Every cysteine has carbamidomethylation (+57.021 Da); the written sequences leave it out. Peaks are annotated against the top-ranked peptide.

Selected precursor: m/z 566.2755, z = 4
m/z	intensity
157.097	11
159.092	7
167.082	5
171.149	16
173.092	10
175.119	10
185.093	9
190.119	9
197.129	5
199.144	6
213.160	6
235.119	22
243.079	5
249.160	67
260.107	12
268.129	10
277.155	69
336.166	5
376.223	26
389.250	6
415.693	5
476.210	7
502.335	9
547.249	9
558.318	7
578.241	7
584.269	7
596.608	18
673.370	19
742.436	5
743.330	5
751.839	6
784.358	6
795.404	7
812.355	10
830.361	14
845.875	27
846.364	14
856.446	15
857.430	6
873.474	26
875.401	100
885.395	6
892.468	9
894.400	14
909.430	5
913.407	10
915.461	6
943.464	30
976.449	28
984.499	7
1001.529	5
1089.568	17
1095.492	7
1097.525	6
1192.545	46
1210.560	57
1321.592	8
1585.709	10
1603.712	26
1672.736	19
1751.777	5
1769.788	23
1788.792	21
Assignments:
ion	m/z
y7	875.401
b2	277.155
a2	249.160
y10	1210.560
y10-H2O	1192.545
y8	976.449
y14^2	845.875
y13	1603.712
b3	376.223
y15-H2O	1769.788
internal PH	235.119
y14-H2O	1672.736
y15^3	596.608
internal VV-CO	171.149
y15^2	894.400
internal PS-CO	157.097
y1	175.119
y13-H2O	1585.709
internal PS	185.093
y11-H2O	1321.592
y4	584.269
y9-H2O	1095.492
internal LV	213.160
y12^2	751.839
y15-H2O^2	885.395
internal VV	199.144
internal VP	197.129
y12-NH3^2	743.330
internal PS-H2O	167.082
internal PHT	336.166
Interpretation: YLVVPSTYEPHTPGHFMMR (0.99)
Precursor mass error: -1.4 ppm
Share of listed intensity explained: 66%
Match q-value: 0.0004
Organism: Nematostella vectensis
Neutral mass: 2261.073 Da
Order taken from the database: Y1-L2, Y8-E9, P10-H11, P13-H15, F16-M18

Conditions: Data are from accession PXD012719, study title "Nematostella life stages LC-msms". Source species: Nematostella vectensis. Proteins were digested with trypsin. Recorded on Q Exactive. Fragments with a clear isotope pattern were recalculated as singly charged ions.